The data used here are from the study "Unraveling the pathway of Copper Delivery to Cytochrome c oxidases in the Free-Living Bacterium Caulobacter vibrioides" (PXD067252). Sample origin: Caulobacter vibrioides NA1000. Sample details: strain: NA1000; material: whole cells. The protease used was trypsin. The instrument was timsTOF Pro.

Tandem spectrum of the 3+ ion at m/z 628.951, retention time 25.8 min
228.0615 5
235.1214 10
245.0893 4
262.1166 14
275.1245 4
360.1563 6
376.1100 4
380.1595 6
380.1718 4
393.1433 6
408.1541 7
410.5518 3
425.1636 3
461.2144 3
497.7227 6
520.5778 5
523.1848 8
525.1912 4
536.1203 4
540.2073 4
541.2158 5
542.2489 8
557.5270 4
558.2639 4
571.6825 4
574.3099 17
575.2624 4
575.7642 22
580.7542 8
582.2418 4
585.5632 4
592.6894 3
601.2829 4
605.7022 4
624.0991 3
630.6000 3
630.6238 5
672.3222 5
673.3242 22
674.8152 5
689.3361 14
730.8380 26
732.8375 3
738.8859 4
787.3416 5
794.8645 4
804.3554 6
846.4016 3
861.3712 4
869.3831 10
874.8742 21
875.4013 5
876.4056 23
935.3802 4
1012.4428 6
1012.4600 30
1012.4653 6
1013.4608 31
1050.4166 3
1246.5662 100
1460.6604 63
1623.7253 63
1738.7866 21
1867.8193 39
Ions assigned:
mz,ion
574.3099,y4
689.3361,y5 +D
804.3554,y6 +D
875.4013,y7 +A
1012.4600,y8 +H
575.2624,y9++ +H
1246.5662,y10 +P
673.3242,y11++ +V
1460.6604,y12 +D
730.8380,y12++
1623.7253,y13 +Y
869.3831,y14++ +N
262.1166,b2 +FN
540.2073,b4 +YD
787.3416,b13++
497.7227,y8-H2O++
245.0893,b2-NH3
408.1541,b3-NH3
523.1848,b4-NH3
275.1245,HH internal
393.1433,NYD internal
1013.4608,y8 13C
Sequence: FNYDVPHHADDYVHR, 0.99
Mods: none | Explained intensity: 60% | Backbone bonds with an ion: 12 of 14 | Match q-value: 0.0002 | From protein: DEAD-box ATP-dependent RNA helicase RhpA (rhlB, A0A0H3C8I9) | Location: 319-333 | Protein's organism: Caulobacter vibrioides | Observed mass: 1883.831 Da | Peptide ends: one end was not made by the enzyme | Order not fixed by the main ion series: Y12-V13, H14-R15